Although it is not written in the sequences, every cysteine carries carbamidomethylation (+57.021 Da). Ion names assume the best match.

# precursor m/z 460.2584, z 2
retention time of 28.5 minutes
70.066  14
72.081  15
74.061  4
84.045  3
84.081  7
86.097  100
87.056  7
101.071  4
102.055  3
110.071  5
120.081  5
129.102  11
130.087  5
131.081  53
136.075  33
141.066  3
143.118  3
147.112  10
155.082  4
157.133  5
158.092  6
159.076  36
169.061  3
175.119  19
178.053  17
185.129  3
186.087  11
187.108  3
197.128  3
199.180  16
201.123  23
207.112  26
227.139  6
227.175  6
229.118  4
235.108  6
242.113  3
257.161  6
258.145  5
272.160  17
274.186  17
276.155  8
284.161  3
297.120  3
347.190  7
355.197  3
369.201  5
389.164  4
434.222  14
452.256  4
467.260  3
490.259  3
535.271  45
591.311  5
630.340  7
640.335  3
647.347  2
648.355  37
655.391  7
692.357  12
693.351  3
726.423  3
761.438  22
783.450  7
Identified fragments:
147.112	y1+ +K
276.155	y2+ +E
347.190	y3+ +A
434.222	y4+ +S
535.271	y5+ +T
648.355	y6+ +L
761.438	y7+ +L
159.076	b2+ +SA
272.160	b3+ +L
129.102	y1-H2O+
130.087	y1-NH3+
258.145	y2-H2O+
630.340	y6-H2O+
141.066	b2-H2O+
131.081	a2+
157.133	internal AL-CO
185.129	internal AL
199.180	internal LL-CO
227.175	internal LL
389.164	internal TSAE
74.061	T immonium
84.045	E-H2O immonium
84.081	K-NH3 immonium
86.097	L/I immonium
102.055	E immonium
Possible sequences:
1) SALLTSAEK (firm)
Chemical formula: C39H70N10O15
Monoisotopic mass: 918.5022 Da
Error: +0.0 ppm
Intensity explained: 58%
Bond coverage: 7 of 8
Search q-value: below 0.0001
Protein: ATP synthase subunit delta (atpH, A0A9R0P4Z2)
Position in protein: 107-115
Measured neutral mass: 918.502 Da

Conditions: Sample origin: Amycolatopsis mediterranei S699. Digestion was done with trypsin. Instrument for these spectra: Q Exactive.